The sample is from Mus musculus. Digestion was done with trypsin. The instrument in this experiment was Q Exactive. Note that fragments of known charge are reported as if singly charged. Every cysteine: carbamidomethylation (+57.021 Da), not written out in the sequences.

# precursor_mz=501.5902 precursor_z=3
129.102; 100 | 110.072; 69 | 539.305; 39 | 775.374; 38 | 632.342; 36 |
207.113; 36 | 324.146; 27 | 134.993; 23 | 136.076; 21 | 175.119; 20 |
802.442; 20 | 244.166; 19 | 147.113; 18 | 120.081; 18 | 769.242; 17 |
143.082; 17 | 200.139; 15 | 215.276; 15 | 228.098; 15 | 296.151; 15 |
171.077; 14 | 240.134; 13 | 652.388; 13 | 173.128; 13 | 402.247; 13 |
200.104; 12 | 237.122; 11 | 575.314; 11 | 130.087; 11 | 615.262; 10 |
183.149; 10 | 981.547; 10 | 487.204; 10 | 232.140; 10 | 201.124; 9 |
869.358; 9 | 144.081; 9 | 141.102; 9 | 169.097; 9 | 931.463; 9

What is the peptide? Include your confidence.
HWYQQKPGFSPK [firm]

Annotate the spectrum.
147.113 (y1) | 244.166 (y2) | 632.342 (y6) | 324.146 (b2) | 487.204 (b3) | 615.262 (b4) | 129.102 (y1-H2O) | 130.087 (y1-NH3) | 296.151 (a2) | 110.072 (H immonium) | 120.081 (F immonium) | 136.076 (Y immonium)